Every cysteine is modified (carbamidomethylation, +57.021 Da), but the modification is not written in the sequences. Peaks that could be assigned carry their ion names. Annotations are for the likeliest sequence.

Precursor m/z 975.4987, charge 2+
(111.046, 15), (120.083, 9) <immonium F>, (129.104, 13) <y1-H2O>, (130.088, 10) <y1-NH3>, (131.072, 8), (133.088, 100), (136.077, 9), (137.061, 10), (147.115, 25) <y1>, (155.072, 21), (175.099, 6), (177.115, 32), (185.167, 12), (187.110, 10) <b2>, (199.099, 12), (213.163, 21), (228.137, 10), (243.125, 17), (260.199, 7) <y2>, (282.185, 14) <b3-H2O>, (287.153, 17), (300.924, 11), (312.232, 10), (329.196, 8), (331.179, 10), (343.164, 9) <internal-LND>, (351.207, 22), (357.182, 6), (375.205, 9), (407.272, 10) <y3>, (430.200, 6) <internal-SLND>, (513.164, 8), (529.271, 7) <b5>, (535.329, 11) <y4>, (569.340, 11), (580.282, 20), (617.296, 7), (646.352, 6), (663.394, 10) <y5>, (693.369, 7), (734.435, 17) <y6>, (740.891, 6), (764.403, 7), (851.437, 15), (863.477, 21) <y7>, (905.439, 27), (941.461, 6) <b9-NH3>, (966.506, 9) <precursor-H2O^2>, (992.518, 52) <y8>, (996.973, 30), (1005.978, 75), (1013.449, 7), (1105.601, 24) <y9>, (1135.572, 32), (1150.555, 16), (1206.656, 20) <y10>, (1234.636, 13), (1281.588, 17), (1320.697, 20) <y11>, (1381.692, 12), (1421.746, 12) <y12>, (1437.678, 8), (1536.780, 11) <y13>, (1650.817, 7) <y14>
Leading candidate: VSLNDTNTIEEAQQFIK
How sure: 0.90
Mods: none
Formula: C84H136N22O31
Share of listed intensity explained: 33%
Cleavages seen: 15 of 16
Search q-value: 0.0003
Order not shown by the fragments: V1-S2

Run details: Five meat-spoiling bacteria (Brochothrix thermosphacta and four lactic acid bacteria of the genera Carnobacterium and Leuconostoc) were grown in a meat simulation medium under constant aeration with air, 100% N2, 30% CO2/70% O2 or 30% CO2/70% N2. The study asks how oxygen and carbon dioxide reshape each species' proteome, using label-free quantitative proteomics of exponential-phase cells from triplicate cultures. The sample: material: bacterial cells; medium: meat simulation medium; time: exponential growth phase. Proteolysis was carried out with trypsin. Recorded with HCD fragmentation (instrument: Q Exactive HF-X).